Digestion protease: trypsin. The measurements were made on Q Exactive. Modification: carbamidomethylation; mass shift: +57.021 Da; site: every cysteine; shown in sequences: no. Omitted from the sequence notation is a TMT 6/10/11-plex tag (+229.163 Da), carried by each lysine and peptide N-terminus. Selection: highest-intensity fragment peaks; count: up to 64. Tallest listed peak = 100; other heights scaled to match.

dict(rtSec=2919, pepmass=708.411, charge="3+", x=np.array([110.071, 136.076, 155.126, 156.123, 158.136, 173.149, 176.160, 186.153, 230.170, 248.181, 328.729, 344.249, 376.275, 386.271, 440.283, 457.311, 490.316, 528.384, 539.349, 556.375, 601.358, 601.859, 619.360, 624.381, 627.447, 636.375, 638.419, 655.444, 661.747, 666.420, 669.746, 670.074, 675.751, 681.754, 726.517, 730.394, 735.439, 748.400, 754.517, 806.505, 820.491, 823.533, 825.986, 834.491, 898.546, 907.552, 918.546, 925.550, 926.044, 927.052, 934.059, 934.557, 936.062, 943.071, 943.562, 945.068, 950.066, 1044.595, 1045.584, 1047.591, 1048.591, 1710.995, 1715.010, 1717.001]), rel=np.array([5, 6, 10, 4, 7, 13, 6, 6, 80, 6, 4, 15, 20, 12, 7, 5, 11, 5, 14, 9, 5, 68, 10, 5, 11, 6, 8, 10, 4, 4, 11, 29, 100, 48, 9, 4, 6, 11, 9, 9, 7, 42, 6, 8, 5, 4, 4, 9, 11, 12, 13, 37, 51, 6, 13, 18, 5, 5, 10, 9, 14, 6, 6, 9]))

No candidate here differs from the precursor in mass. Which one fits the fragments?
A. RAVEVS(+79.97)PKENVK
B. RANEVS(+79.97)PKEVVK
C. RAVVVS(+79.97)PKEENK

The answer is C. Totals of matched b and y ions: 4 for A, 3 for B and 10 for C.

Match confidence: firm, 99%
Identified fragments: intact tag at 230.170, y1 at 376.275, b1 at 386.271, b2-NH3 at 440.283, b2 at 457.311, y2 at 490.316, a3 at 528.384, b3-NH3 at 539.349, b3 at 556.375, y3-H2O at 601.358, y6 2+ at 601.859, y3 at 619.360, a4 at 627.447, y7-H3PO4 2+ at 636.375, b4-NH3 at 638.419, b4 at 655.444, parent-H3PO4 3+ at 675.751, a5 at 726.517, y4-H2O at 730.394, y9-H3PO4 2+ at 735.439, y4 at 748.400, b5 at 754.517, y11-H3PO4 2+ at 820.491, b6-H3PO4 at 823.533